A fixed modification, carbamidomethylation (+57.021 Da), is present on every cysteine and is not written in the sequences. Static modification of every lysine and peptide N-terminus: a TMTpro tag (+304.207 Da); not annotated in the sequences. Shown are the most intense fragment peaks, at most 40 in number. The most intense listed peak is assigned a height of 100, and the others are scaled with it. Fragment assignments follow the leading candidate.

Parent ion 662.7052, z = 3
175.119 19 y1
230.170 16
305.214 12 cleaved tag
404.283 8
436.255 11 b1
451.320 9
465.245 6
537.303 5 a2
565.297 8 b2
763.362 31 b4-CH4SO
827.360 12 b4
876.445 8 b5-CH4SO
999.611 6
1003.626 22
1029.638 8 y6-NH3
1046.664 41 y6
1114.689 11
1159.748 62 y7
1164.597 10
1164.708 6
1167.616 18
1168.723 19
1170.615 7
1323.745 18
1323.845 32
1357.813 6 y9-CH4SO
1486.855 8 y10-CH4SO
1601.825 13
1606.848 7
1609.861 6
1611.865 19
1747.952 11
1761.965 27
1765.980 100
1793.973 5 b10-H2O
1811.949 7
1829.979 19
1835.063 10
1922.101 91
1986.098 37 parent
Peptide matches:
- MEM(ox)DIPTQIKR - 99%
Modifications: oxidation on M3
Elemental formula: C73[13C]14H150N18[15N]4O25S2
Error: +0.1 ppm
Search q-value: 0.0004
Source protein: Titin (TTN, A0A9F5I8Y1)
Protein positions: 786-796

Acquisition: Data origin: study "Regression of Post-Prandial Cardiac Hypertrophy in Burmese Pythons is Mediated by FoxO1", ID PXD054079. Taxonomy: Python bivittatus. Sample details: material: heart ventricle tissue; mixed: pooled feeding timepoints (TMT multiplex). Cleaved with trypsin. The mass spectrometer used for acquisition was Q Exactive HF-X. Note that fragments of known charge are reported as if singly charged.